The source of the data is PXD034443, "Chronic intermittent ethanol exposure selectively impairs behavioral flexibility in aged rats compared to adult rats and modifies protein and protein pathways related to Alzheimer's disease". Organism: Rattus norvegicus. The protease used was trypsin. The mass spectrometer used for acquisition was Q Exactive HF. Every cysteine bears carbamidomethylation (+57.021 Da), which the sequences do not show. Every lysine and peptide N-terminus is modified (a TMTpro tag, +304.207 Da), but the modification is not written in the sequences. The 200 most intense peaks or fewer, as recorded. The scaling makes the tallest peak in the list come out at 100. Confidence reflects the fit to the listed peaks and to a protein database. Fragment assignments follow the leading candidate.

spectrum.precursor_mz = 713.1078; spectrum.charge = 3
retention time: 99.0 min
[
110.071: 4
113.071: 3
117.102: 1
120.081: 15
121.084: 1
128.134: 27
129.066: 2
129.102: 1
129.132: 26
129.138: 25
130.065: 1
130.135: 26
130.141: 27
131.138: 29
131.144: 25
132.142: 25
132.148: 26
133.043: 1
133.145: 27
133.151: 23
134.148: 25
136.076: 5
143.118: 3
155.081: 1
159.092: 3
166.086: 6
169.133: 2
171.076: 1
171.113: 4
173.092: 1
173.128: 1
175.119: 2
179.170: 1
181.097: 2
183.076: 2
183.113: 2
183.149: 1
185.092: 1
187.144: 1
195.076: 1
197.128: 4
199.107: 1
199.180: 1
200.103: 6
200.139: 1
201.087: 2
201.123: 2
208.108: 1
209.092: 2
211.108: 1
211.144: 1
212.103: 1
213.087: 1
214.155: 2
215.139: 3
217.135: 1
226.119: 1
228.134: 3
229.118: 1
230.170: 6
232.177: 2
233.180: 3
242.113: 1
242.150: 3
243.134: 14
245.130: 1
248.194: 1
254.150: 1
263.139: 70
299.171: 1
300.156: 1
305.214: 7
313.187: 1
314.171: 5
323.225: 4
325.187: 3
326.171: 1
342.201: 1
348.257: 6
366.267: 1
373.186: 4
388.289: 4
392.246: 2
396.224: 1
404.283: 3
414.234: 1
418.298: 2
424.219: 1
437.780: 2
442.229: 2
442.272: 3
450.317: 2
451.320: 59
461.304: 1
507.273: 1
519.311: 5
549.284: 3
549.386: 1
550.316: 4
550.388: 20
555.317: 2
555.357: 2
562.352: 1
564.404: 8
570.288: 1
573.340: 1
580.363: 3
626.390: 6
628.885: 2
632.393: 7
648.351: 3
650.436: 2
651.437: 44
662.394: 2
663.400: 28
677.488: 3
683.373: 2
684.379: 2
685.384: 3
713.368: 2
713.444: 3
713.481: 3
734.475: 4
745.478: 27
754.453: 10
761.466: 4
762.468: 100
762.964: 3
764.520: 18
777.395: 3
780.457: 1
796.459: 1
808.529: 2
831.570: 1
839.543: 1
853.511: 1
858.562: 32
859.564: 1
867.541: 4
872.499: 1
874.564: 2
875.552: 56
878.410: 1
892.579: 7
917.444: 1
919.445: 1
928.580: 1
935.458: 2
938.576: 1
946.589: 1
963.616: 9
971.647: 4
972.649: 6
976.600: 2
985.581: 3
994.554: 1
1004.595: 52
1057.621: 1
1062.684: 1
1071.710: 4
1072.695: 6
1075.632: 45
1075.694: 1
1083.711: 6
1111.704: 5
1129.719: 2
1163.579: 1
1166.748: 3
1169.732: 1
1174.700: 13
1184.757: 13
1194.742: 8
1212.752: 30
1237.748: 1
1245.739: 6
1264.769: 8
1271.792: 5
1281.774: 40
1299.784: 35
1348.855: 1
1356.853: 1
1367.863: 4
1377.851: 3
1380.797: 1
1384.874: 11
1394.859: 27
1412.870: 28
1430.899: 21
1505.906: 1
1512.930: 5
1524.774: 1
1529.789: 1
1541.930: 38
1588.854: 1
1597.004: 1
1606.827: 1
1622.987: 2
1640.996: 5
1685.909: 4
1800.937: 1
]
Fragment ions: 451.320 y1+, 550.388 y2+, 651.437 y3+, 764.520 y4+, 892.579 y5+, 963.616 y6+, 1062.684 y7+, 392.246 b1+, 663.400 b4+, 762.468 b5+, 875.552 b6+, 1004.595 b7+, 1075.632 b8+, 1174.700 b9+, 1245.739 b10+, 874.564 y5-H2O+, 946.589 y6-NH3+, 1057.621 b8-H2O+, 734.475 a5+, 976.600 a7+, 143.118 LG-CO internal, 171.113 LG internal, 173.092 EA-CO internal, 173.128 TV-CO internal, 183.076 EA-H2O internal, 183.113 TV-H2O internal, 187.144 TL-CO internal, 197.128 TL-H2O internal, 200.103 AQ internal, 201.087 EA internal, 201.123 TV internal, 214.155 QI-CO internal, 215.139 TL internal, 242.150 QI internal, 243.134 IE internal, 299.171 VAQ internal, 300.156 EAV internal, 313.187 AQI internal, 314.171 IEA internal, 342.201 VIE internal, 414.234 AQIT internal, 305.214 cleaved tag, 128.134 reporter ion, 129.132 reporter ion, 129.138 reporter ion, 130.135 reporter ion, 130.141 reporter ion, 131.138 reporter ion, 131.144 reporter ion, 132.142 reporter ion, 132.148 reporter ion, 133.145 reporter ion, 133.151 reporter ion, 134.148 reporter ion
Matches:
1. STLGVIEAVAQITVK (confidence 99%)
PTMs: only the fixed ones; Elemental formula: C84[13C]14H171N19[15N]4O28; Theoretical neutral mass: 2136.3015 Da; Error: +0.0 ppm; Bond coverage: 12 of 14; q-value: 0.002; Protein's organism: Rattus norvegicus; Precursor neutral mass: 2136.302 Da; Order not fixed by the main ion series: T2-G4